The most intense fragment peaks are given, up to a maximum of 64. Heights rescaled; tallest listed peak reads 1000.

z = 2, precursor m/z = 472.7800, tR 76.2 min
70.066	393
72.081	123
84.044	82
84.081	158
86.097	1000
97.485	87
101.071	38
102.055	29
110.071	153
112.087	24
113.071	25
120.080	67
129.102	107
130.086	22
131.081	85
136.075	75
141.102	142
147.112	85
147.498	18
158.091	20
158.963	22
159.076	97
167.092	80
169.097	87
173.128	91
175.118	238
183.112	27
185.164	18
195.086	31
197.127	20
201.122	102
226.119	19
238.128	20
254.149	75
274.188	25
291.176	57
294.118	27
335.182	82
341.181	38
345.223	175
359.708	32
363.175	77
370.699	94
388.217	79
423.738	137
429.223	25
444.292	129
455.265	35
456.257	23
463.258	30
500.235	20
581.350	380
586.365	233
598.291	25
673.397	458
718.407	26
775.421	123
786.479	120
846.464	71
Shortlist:
  ASLSLQAVR - 99%
Modified residues: none | Chemical formula: C40H73N13O13 | Theoretical neutral mass: 943.5451 Da | Precursor mass error: +0.4 ppm | Matched intensity: 50% | Bonds covered: 6 of 8 | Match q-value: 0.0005 | Organism: Saccharomyces cerevisiae | Precursor neutral mass: 943.545 Da
Assigned peaks: y1 = 175.12, y2 = 274.19, y3 = 345.22, y5 = 586.37, y6 = 673.40, y7 = 786.48, b2 = 159.08, y1-NH3 = 158.09, y4-NH3 = 456.26, b3-H2O = 254.15, b4-H2O = 341.18, a2 = 131.08, int(SL-CO) = 173.13, int(SL-H2O) = 183.11, int(SL) = 201.12, imm(V) = 72.08, imm(Q-NH3) = 84.04, imm(L/I) = 86.10, imm(Q) = 101.07, imm(R-NH3) = 112.09

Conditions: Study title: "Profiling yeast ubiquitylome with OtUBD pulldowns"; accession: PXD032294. In terms of species, the sample is from Saccharomyces cerevisiae. Digested with trypsin. Measurements were performed with Q Exactive as the instrument.